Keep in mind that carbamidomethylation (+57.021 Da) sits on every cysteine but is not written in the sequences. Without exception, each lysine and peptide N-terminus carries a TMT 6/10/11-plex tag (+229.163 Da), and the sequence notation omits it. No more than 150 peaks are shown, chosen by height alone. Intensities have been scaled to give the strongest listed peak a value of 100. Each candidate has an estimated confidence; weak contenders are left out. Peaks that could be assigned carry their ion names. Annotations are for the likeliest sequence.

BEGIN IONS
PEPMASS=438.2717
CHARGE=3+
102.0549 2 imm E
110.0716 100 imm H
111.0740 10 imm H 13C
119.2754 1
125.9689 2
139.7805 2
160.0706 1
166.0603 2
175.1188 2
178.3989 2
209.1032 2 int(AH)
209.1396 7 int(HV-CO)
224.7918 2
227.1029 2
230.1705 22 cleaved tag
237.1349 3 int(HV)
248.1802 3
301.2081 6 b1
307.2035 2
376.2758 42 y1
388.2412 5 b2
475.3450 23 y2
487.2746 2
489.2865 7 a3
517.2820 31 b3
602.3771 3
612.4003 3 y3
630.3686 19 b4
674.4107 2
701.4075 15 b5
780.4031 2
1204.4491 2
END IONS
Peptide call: ASELAHVK
Confidence: secure
PTMs: only the fixed ones
Molecular formula: C53[13C]8H103N13[15N]2O16
Precursor mass error: +1.2 ppm
Explained intensity: 91%
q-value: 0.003
Species: Homo sapiens
Precursor neutral mass: 1311.793 Da

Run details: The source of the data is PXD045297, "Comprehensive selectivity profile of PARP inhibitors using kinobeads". Sample species: Homo sapiens. Recorded for this sample: material: lysate mix of HEK293, K-562, HepG2 cells and placenta; method: kinobeads pull-down, TMT labelled. The digestion used trypsin.